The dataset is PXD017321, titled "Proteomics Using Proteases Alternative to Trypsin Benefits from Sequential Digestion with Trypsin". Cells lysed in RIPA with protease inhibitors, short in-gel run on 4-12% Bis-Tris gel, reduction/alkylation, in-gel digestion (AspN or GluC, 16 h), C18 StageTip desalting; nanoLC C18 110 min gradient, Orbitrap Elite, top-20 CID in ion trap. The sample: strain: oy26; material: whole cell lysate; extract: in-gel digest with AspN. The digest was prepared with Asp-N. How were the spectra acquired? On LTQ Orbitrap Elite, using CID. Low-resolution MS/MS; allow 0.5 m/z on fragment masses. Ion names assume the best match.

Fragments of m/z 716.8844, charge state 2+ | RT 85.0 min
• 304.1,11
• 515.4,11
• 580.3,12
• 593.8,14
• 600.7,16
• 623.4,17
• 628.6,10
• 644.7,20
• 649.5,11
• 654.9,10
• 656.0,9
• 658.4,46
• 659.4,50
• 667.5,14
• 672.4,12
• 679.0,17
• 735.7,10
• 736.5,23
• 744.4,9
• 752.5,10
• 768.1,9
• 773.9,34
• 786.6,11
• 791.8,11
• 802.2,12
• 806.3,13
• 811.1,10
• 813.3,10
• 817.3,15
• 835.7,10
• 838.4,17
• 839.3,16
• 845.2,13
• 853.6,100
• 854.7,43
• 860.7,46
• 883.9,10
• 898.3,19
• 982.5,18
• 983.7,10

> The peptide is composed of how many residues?
Peptide length = 12 residues.

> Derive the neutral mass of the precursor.
A neutral mass of 1431.754 Da follows from (m/z − 1.00728) × 2.

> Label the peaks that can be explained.
y4 515.4, y7 +PQI 853.6, y8 +E 982.5, y11²⁺ +MGF 659.4, b3 +DMG 304.1, b5 +FE 580.3, b11²⁺ 658.4, y7 13C 854.7, y8 13C 983.7

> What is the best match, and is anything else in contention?
- DMGFEPQIRKIV, probability 0.99